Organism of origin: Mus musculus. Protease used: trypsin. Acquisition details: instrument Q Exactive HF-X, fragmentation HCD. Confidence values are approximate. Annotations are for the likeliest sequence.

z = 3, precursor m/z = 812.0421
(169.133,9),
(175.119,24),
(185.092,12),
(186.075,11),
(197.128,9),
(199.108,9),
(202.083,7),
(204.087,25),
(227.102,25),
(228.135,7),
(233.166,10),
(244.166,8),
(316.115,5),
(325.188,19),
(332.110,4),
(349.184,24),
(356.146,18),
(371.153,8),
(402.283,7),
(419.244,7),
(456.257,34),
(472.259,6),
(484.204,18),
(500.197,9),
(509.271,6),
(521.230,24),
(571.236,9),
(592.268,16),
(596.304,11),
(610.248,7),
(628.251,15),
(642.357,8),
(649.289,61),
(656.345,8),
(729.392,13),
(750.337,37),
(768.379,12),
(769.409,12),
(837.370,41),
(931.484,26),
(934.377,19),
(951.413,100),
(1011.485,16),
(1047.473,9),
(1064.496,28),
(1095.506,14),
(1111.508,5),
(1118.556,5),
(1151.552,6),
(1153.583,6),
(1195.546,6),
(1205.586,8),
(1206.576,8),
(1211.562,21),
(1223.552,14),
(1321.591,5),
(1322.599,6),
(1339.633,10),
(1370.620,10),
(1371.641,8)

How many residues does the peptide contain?
Length: 24 residues.

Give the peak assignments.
{"PV-CO internal": 169.133, "y_1": 175.119, "SP internal": 185.092, "PV internal": 197.128, "PE-CO internal": 199.108, "NS internal": 202.083, "PE internal": 227.102, "VQ internal": 228.135, "PVQ internal": 325.188, "y_3": 349.184, "PEE internal": 356.146, "b_4": 371.153, "PEEQ internal": 484.204, "b_5": 500.197, "PSPVQ internal": 509.271, "y_5": 521.230, "PEEQS internal": 571.236, "y_6": 592.268, "b_6-H2O": 610.248, "b_6": 628.251, "y_7": 649.289, "y_8": 750.337, "y_15^2+": 768.379, "y_9": 837.370, "y_10-NH3": 934.377, "y_10": 951.413, "y_11-NH3": 1047.473, "y_11": 1064.496, "y_12": 1211.562, "b_12": 1223.552, "y_13-NH3": 1322.599, "y_13": 1339.633, "b_13": 1370.620}

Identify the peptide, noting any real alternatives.
GSPEEQSPSPVQFINSTGAGDSSR 0.99